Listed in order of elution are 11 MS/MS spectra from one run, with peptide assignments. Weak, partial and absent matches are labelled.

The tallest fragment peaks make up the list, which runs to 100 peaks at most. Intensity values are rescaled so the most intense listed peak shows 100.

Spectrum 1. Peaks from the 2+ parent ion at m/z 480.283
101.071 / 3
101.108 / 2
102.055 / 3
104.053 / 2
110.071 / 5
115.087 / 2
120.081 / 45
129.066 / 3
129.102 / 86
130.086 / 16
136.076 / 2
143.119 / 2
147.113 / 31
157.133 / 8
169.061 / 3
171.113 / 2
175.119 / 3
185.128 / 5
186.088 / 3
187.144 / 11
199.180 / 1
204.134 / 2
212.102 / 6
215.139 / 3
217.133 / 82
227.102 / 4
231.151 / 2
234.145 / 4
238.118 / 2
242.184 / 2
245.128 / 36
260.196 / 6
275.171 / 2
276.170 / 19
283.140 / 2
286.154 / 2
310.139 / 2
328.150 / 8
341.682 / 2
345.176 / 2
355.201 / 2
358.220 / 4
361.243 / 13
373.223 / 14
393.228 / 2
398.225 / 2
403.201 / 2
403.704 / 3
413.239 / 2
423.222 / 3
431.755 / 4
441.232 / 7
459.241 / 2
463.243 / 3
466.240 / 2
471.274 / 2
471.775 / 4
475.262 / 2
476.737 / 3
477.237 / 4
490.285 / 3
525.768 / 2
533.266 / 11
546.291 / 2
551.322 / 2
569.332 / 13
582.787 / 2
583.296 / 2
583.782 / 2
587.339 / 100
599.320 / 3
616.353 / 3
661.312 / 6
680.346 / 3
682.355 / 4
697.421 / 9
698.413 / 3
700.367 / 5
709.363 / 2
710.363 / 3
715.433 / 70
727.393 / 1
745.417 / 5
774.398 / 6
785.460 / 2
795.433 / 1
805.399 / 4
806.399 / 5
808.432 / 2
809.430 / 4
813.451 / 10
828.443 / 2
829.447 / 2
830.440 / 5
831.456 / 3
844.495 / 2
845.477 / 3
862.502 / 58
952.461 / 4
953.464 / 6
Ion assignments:
  147.113 y1
  260.196 y2
  361.243 y3
  490.285 y4
  587.339 y5
  715.433 y6
  358.220 y6(2+)
  862.502 y7
  431.755 y7(2+)
  245.128 b2
  373.223 b3
  599.320 b5
  700.367 b6
  813.451 b7
  129.102 y1-H2O
  130.086 y1-NH3
  242.184 y2-H2O
  569.332 y5-H2O
  697.421 y6-H2O
  698.413 y6-NH3
  844.495 y7-H2O
  845.477 y7-NH3
  682.355 b6-H2O
  341.682 b6-H2O(2+)
  795.433 b7-H2O
  398.225 b7-H2O(2+)
  217.133 a2
  785.460 a7
  471.274 p-H2O(2+)
  187.144 int. TL-CO
  215.139 int. TL
  227.102 int. PE
  276.170 int. FK
  310.139 int. PET-H2O
  328.150 int. PET
  441.232 int. PETL
  101.108 imm K
  102.055 imm E
  120.081 imm F
Proposed peptides: {"PFKPETLK": "99%"}
Mods: none
Chemical formula: C46H74N10O12
Intensity explained: 79%
Backbone bonds with an ion: 7 of 7
Neutral mass: 958.551 Da
Cleavage: one end was not made by the enzyme

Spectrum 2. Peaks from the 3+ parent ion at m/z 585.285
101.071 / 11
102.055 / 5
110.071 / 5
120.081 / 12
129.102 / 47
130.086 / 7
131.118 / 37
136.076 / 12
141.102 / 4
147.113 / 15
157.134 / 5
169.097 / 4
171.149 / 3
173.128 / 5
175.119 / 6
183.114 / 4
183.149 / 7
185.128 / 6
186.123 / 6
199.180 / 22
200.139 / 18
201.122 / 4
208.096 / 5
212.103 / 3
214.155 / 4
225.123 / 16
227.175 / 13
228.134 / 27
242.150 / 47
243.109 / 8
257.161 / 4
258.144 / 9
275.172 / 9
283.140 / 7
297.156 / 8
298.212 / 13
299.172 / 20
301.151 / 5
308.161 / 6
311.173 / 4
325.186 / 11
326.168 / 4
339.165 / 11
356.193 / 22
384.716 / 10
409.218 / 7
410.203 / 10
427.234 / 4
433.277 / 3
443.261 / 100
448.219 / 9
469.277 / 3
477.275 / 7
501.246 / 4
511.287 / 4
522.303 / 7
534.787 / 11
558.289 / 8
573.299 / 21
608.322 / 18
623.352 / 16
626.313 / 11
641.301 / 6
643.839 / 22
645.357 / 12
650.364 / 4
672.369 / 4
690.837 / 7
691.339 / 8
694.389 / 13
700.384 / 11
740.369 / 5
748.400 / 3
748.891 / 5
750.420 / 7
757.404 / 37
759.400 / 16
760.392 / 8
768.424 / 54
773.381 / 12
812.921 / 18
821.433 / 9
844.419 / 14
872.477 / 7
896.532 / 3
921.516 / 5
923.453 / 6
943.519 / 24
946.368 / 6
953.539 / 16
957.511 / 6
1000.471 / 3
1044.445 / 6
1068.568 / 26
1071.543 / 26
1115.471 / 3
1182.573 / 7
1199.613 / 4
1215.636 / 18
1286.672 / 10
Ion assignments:
  175.119 y1
  409.218 y3
  522.303 y4
  623.352 y5
  694.389 y6
  921.516 y8
  946.368 b10
  136.076 imm Y
Proposed peptides: {"SPC[+57.0215]GTGNSANLATLYAR at M+1": "90%"}
Mods: carbamidomethylation on C3
Chemical formula: C72H117N23O26S
Intensity explained: 6%
Backbone bonds with an ion: 7 of 16
Neutral mass: 1752.833 Da (M+1 peak)

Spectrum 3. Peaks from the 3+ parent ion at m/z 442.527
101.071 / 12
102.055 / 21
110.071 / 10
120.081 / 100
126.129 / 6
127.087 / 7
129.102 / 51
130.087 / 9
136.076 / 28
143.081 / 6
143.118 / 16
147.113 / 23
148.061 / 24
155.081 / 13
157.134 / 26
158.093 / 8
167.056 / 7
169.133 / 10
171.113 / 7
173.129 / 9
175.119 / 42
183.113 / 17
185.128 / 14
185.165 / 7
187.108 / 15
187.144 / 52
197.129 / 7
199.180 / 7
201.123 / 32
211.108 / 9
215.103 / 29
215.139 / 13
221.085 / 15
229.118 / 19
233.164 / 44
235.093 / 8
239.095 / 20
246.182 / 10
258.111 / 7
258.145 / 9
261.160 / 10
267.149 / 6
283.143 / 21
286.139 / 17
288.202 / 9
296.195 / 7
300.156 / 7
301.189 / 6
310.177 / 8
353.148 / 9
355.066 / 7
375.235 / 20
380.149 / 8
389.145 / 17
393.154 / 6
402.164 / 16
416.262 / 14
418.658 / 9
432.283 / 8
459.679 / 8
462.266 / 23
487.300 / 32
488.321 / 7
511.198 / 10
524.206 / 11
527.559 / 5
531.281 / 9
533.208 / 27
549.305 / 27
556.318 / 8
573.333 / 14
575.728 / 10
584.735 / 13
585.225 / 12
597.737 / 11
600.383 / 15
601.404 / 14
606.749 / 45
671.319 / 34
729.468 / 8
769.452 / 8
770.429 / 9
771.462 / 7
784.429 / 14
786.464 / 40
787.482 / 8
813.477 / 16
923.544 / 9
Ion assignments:
  175.119 y1
  288.202 y2
  375.235 y3
  462.266 y4
  549.305 y5
  402.164 y7(2+)
  459.679 y8(2+)
  533.208 y9(2+)
  606.749 y10(2+)
  261.160 b2
  158.093 y1-NH3
  531.281 y5-H2O
  393.154 y7-H2O(2+)
  524.206 y9-H2O(2+)
  597.737 y10-H2O(2+)
  233.164 a2
  120.081 imm F
Proposed peptides: {"IFFDTDSSSIR with a calcium ion in place of two protons (+37.947 Da); the site is not settled": "90%"}
Neutral mass: 1324.559 Da

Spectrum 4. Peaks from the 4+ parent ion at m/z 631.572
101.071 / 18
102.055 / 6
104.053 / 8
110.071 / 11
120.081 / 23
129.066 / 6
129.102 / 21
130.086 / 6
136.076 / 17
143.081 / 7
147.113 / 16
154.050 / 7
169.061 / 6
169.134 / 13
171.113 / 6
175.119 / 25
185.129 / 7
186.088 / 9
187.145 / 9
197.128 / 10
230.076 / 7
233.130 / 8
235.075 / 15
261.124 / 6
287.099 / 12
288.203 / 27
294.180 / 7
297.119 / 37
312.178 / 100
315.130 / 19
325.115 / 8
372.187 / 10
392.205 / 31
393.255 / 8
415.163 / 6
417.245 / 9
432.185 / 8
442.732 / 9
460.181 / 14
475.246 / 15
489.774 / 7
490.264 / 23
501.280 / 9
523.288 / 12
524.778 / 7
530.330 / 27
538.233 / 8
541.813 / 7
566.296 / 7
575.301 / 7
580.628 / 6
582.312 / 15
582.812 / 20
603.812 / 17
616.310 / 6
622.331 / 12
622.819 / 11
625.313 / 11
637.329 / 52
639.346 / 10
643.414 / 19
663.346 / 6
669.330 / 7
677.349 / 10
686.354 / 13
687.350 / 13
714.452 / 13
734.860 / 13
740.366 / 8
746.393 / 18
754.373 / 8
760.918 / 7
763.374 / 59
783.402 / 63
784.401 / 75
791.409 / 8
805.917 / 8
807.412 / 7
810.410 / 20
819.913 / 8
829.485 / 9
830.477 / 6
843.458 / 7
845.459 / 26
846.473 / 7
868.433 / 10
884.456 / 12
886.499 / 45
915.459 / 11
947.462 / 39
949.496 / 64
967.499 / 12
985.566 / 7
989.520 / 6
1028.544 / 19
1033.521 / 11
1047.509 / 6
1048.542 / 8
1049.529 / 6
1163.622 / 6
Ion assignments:
  147.113 y1
  523.288 y4
  686.354 y5
  783.402 y6
  392.205 y6(2+)
  884.456 y7
  442.732 y7(2+)
  687.350 y12(2+)
  949.496 b8
  475.246 b8(2+)
  1048.542 b9
  524.778 b9(2+)
  575.301 b10(2+)
  603.812 b11(2+)
  677.349 b12(2+)
  734.860 b13(2+)
  763.374 b14(2+)
  819.913 b15(2+)
  580.628 b16(3+)
  129.102 y1-H2O
  130.086 y1-NH3
  669.330 y5-NH3
  490.264 y8-H2O(2+)
  312.178 b5-NH3(2+)
  566.296 b10-H2O(2+)
  754.373 b14-H2O(2+)
  297.119 int. QEG-H2O
  315.130 int. QEG
  538.233 int. PYYN
  101.071 imm Q
  102.055 imm E
  110.071 imm H
  120.081 imm F
  136.076 imm Y
  784.401 y6 iso1
Proposed peptides: {"RLLQEGHDVTGFDGLTPYYNVK at M+1": "99%"}
Mods: none
Chemical formula: C114H172N30O35
Intensity explained: 49%
Backbone bonds with an ion: 12 of 21
Neutral mass: 2522.259 Da (M+1 peak)

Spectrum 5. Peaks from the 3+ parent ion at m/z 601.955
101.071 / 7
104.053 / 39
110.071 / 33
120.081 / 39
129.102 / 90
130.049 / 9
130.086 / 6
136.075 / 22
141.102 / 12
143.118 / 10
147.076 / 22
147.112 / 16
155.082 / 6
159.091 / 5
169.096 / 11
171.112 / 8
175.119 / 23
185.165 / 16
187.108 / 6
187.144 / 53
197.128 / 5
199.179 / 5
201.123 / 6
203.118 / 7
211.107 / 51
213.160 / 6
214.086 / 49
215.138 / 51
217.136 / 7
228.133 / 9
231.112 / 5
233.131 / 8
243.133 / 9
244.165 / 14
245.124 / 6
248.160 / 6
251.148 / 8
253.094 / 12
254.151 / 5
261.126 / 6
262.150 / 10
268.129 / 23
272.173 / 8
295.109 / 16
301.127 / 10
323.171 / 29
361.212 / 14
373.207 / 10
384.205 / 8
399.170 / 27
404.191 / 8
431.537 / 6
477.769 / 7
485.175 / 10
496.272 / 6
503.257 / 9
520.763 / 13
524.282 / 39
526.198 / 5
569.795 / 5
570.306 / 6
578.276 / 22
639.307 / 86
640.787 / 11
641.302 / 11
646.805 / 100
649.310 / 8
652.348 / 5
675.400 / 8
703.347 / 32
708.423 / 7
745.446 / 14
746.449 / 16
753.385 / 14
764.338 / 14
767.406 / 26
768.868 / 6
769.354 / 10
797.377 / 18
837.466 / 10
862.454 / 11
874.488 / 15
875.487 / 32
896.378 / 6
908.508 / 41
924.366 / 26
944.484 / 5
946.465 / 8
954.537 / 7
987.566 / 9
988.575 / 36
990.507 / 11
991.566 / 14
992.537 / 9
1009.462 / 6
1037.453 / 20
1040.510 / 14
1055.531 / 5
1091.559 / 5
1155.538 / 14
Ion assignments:
  175.119 y1
  262.150 y2
  524.282 y4
  639.307 y5
  767.406 y6
  384.205 y6(2+)
  1040.510 y8
  520.763 y8(2+)
  1155.538 y9
  578.276 y9(2+)
  646.805 y10(2+)
  703.347 y11(2+)
  768.868 y12(2+)
  797.377 y13(2+)
  211.107 b2
  268.129 b3
  399.170 b4
  649.310 b6
  764.338 b7
  924.366 b8
  1037.453 b9
  640.787 b11(2+)
  245.124 y2-NH3
  896.378 a8
  1009.462 a9
  169.096 int. VS-H2O
  187.108 int. VS
  251.148 int. IH
  253.094 int. HD
  104.053 imm M
  110.071 imm H
  136.075 imm Y
Proposed peptides: {"LN[-17.0265]GMIHDC[+57.0215]LKDYVSR": "75%"}
Neutral mass: 1802.843 Da

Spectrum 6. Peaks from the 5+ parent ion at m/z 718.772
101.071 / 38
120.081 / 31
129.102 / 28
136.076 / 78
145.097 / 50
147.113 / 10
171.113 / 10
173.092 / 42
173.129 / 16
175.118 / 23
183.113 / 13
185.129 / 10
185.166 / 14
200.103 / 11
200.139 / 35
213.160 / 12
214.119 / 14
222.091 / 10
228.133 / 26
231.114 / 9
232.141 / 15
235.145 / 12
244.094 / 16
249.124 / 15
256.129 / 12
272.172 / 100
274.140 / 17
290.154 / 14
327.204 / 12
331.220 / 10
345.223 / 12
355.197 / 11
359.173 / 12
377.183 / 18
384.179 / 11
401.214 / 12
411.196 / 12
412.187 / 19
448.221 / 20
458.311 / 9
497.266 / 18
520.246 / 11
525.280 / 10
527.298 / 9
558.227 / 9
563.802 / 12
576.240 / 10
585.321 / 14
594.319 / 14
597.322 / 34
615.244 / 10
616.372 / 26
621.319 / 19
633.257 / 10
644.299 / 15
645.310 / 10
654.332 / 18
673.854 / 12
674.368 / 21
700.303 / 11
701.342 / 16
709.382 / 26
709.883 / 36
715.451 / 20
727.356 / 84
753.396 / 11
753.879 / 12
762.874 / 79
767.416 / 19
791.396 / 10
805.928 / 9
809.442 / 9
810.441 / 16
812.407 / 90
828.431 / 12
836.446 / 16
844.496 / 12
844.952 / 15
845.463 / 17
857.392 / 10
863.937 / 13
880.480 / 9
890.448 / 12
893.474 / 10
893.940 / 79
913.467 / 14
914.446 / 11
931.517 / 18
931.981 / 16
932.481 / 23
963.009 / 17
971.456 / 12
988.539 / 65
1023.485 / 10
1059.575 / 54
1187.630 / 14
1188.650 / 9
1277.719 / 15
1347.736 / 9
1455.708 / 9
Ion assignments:
  175.118 y1
  331.220 y2
  597.322 y4
  563.802 y9(2+)
  621.319 y10(2+)
  727.356 y12(2+)
  762.874 y13(2+)
  812.407 y14(2+)
  893.940 y15(2+)
  173.092 b2
  274.140 b3
  1277.719 b12
  844.952 b16(2+)
  448.221 y7-NH3(2+)
  256.129 b3-H2O
  355.197 b4-H2O
  791.396 b8-H2O
  145.097 a2
  136.076 imm Y
Proposed peptides: {"TATVAYTTLLKNPAENIYVAPDDTISIDHERR at M+2": "75%", "TATVAYTTLLKNPAEN[+0.9840]IYVAPDDTISIDHERR at M+1": "5%", "TATVAYTTLLKN[+0.9840]PAENIYVAPDDTISIDHERR at M+1": "5%"}
Either deamidation, or the instrument picked a heavier isotope.
Neutral mass: 3588.824 Da (M+2 peak)

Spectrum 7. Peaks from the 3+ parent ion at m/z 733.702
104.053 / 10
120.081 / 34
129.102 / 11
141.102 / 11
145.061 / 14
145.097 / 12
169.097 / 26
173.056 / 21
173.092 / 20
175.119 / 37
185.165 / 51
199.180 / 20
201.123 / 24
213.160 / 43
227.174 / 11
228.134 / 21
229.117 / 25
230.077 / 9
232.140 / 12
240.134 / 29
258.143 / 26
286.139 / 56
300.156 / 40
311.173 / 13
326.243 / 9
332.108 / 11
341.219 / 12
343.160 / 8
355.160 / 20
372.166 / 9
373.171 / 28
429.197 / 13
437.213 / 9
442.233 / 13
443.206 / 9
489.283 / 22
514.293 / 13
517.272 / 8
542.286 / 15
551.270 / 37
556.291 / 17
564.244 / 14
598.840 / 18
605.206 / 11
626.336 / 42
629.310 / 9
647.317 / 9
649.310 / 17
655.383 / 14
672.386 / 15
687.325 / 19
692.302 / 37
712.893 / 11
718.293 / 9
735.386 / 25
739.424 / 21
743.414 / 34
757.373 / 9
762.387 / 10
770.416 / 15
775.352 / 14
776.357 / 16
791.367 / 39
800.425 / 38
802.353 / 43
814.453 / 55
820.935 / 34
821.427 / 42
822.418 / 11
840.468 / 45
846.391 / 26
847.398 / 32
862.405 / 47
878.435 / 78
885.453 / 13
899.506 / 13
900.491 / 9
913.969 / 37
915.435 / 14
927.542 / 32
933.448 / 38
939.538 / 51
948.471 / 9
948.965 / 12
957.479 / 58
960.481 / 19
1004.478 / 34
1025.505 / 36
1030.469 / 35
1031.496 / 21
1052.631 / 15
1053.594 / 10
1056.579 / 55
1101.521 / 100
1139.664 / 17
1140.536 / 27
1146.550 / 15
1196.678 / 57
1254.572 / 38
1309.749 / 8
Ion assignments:
  175.119 y1
  489.283 y4
  626.336 y5
  739.424 y6
  840.468 y7
  939.538 y8
  1052.631 y9
  1139.664 y10
  1196.678 y11
  598.840 y11(2+)
  1309.749 y12
  655.383 y12(2+)
  712.893 y13(2+)
  770.416 y14(2+)
  820.935 y15(2+)
  885.453 y16(2+)
  913.969 y17(2+)
  957.479 y18(2+)
  173.056 b2
  286.139 b3
  373.171 b4
  948.471 y18-H2O(2+)
  948.965 y18-NH3(2+)
  355.160 b4-H2O
  1004.478 b20-NH3(2+)
  145.061 a2
  258.143 a3
  332.108 int. TDD
Proposed peptides: {"DGLSGETDDIGSIVTLHNSLR": "99%"}
Mods: none
Chemical formula: C91H151N27O36
Intensity explained: 30%
Backbone bonds with an ion: 17 of 20
Neutral mass: 2198.084 Da
Cleavage: one end was not made by the enzyme

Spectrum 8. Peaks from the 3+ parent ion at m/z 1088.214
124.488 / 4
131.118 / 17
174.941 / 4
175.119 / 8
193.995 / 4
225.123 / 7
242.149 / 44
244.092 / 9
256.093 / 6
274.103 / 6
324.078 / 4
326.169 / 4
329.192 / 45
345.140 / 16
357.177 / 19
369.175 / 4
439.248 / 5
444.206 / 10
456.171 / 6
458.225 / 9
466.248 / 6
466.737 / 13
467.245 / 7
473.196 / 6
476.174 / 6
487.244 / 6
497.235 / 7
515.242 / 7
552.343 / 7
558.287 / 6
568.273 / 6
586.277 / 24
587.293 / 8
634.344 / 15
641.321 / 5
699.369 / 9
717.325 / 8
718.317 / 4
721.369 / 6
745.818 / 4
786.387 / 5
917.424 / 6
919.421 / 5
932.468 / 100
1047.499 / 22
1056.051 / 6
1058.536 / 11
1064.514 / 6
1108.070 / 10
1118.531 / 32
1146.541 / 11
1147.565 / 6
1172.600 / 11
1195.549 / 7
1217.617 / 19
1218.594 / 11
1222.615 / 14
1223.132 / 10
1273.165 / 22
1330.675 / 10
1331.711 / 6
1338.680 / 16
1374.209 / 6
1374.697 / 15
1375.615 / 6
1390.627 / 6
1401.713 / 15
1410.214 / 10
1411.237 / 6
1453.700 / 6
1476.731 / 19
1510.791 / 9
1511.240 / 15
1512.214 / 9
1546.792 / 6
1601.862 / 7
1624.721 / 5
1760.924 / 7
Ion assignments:
  175.119 y1
  329.192 y3
  466.248 y4
  634.344 y6
  721.369 y7
  932.468 y9
  466.737 y9(2+)
  1047.499 y10
  1118.531 y11
  1217.617 y12
  1330.675 y13
  1401.713 y14
  1601.862 y16
  1058.536 y21(2+)
  1108.070 y22(2+)
  1222.615 y24(2+)
  1273.165 y25(2+)
  1338.680 y26(2+)
  1374.209 y27(2+)
  242.149 b2
  357.177 b3
  444.206 b4
  515.242 b5
  586.277 b6
  717.325 b7
  919.421 b9
  1146.541 b11
  458.225 y9-NH3(2+)
  225.123 b2-NH3
  497.235 b5-H2O
  568.273 b6-H2O
  558.287 a6
  244.092 int. QD
  256.093 int. DSA-H2O
  274.103 int. DSA
  345.140 int. DSAA
Proposed peptides: {"LQDSAAMTTQVLQDGTSIALVADPNSPAHPGR at M+1": "99%"}
Mods: none
Chemical formula: C137H225N41O49S
Intensity explained: 65%
Backbone bonds with an ion: 22 of 31
Neutral mass: 3261.620 Da (M+1 peak)

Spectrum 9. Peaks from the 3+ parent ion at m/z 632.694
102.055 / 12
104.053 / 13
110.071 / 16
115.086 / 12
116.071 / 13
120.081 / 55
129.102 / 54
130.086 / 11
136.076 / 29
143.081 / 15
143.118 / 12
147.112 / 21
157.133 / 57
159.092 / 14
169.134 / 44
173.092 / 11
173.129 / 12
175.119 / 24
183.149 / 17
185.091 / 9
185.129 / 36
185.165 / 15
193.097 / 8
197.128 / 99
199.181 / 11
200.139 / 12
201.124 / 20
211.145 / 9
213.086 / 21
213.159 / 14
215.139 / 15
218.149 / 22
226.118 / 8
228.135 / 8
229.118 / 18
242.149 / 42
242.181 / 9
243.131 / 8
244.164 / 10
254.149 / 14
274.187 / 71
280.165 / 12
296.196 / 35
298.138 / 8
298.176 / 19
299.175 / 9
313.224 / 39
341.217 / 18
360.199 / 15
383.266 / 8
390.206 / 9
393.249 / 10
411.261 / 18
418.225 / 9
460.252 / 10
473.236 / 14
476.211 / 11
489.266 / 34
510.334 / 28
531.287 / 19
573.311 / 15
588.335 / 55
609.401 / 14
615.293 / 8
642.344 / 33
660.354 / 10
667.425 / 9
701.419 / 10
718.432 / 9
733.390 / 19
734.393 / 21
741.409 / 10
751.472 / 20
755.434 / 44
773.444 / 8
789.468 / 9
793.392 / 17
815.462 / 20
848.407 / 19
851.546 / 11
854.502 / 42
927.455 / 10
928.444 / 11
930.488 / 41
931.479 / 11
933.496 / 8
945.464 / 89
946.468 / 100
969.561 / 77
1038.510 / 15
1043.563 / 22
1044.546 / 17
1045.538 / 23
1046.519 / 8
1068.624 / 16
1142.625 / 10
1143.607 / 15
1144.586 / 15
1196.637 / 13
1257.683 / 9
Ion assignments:
  175.119 y1
  274.187 y2
  460.252 y4
  531.287 y5
  733.390 y7
  848.407 y8
  945.464 y9
  473.236 y9(2+)
  1044.546 y10
  1143.607 y11
  185.129 b2
  242.149 b3
  341.217 b4
  751.472 b8
  927.455 y9-H2O
  928.444 y9-NH3
  157.133 a2
  313.224 a4
  254.149 int. GVP
  280.165 int. PVT-H2O
  296.196 int. VPV
  298.176 int. PVT
  411.261 int. PVTI
  609.401 int. PVTIVV
  734.393 y7 iso1
  946.468 y9 iso1
Proposed peptides: {"ALGVPVTIVVPDTTAADVR at M+2": "99%"}
Mods: none
Chemical formula: C84H144N22O27
Intensity explained: 35%
Backbone bonds with an ion: 12 of 18
Neutral mass: 1895.060 Da (M+2 peak)

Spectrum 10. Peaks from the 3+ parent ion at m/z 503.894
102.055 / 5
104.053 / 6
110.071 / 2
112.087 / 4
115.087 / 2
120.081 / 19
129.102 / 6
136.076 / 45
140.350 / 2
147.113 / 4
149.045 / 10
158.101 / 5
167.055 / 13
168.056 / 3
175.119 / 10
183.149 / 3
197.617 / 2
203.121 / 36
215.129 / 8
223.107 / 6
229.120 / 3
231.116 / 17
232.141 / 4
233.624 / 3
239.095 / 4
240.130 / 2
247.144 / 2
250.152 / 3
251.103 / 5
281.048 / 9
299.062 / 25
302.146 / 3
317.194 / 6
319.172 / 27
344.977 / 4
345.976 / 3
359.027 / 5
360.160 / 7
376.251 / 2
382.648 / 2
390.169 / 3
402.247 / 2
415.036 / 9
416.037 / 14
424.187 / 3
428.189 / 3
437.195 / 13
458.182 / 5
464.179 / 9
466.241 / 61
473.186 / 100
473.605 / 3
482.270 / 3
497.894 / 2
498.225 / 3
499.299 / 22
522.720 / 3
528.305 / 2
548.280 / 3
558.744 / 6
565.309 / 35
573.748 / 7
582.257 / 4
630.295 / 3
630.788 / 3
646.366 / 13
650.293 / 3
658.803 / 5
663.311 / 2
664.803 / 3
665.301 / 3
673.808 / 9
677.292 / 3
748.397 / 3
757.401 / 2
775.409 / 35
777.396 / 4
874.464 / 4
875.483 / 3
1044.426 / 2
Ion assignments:
  175.119 y1
  232.141 y2
  319.172 y3
  466.241 y4
  233.624 y4(2+)
  565.309 y5
  573.748 y10(2+)
  630.295 y11(2+)
  673.808 y12(2+)
  251.103 b2
  1044.426 b9
  302.146 y3-NH3
  548.280 y5-NH3
  664.803 y12-H2O(2+)
  665.301 y12-NH3(2+)
  223.107 a2
  497.894 p-H2O(3+)
  498.225 p-NH3(3+)
  112.087 imm R-NH3
  120.081 imm F
  136.076 imm Y
Proposed peptides: {"YSLPFSPDVFSGR with a calcium ion in place of two protons (+37.947 Da) (unlocalised)": "90%"}
Neutral mass: 1508.660 Da

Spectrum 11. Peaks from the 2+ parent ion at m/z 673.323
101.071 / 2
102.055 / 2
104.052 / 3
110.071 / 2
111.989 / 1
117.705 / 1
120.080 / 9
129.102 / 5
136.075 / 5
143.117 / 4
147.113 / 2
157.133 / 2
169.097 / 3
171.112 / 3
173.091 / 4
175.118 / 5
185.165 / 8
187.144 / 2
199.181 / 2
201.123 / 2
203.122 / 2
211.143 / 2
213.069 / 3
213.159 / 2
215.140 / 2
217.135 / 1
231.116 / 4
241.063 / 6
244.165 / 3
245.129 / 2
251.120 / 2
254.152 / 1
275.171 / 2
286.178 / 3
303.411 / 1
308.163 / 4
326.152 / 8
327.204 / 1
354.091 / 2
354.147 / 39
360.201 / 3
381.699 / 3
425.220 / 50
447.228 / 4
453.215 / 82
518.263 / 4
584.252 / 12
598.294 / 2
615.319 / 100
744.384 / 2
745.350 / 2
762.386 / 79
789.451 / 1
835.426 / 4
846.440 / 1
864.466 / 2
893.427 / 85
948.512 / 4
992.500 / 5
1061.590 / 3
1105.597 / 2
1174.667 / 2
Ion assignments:
  175.118 y1
  360.201 y4
  447.228 y5
  518.263 y6
  615.319 y7
  308.163 y7(2+)
  762.386 y8
  381.699 y8(2+)
  893.427 y9
  992.500 y10
  241.063 b2
  354.147 b3
  453.215 b4
  584.252 b5
  598.294 y7-NH3
  213.069 a2
  326.152 a3
  425.220 a4
  169.097 int. PA
  185.165 int. LV-CO
  203.122 int. VM-CO
  211.143 int. PL
  213.159 int. LV
  231.116 int. VM
  245.129 int. FP
  104.052 imm M
  120.080 imm F
Proposed peptides: {"C[+39.9949]PLVMFPASGGAR": "75%"}
Neutral mass: 1344.631 Da

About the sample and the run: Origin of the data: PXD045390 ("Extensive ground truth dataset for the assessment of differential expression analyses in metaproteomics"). A ground-truth metaproteomics dataset built to benchmark statistical methods for differential protein abundance. Six microbes were grown in biological quadruplicate under one or two conditions (temperature, light, medium, or closely related strains) and their peptides were mixed at defined ratios into three background matrices (mouse feces, sterile corn root, gnotobiotic mouse feces), giving 13 mixes of different complexity in quadruplicate; pure cultures were also measured. The digesting enzyme was trypsin. For these measurements the instrument was Orbitrap Exploris 480 and fragmentation was done by HCD.